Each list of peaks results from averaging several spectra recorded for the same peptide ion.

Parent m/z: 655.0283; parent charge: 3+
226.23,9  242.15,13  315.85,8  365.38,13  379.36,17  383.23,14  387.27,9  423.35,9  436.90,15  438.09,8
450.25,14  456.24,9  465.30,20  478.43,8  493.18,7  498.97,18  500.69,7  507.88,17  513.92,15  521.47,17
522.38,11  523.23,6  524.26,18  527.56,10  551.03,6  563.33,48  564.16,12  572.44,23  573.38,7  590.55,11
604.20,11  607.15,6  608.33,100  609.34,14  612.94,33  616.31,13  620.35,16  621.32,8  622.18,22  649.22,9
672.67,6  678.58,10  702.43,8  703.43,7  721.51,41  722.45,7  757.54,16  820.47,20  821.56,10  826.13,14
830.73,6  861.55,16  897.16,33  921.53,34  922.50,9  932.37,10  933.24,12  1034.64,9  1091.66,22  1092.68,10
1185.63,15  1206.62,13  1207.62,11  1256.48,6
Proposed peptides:
#1 VAAAHAVHN[Deamidated]GLTVL[Label:13C(6)]PQTEK 99%
Modifications: deamidation on N9 and a heavy SILAC label on L14
Formula: C80[13C]6H141N25O27
Matched intensity: 55%
Bond coverage: 12 of 18
From protein: Hydroxycarboxylate dehydrogenase A (hcxA, P45579)
Organism: Escherichia coli
Order taken from the database: A6-V7, L14-K19
Matched peaks:
242.15 → b3
379.36 → b8^2+
436.90 → b9^2+
450.25 → b5
456.24 → b10-18^2+
465.30 → b10^2+
551.03 → y15^3+
563.33 → b17^3+ or b12-18^2+
572.44 → b12^2+
604.20 → y11^2+
612.94 → b13-18^2+
620.35 → b7
621.32 → b7 isotope
622.18 → b13^2+ or y18^3+
649.22 → parent-18^3+
721.51 → y6
757.54 → y14^2+ or b8
820.47 → y7
821.56 → y7 isotope
826.13 → y15^2+
861.55 → y16^2+
897.16 → y17^2+
921.53 → y8
922.50 → y8 isotope
932.37 → y18^2+
1034.64 → y9
1091.66 → y10
1092.68 → y10 isotope
1206.62 → y11
1207.62 → y11 isotope

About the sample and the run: organism=Escherichia coli. Fragmented by HCD. Fragment tolerance: 0.5 m/z.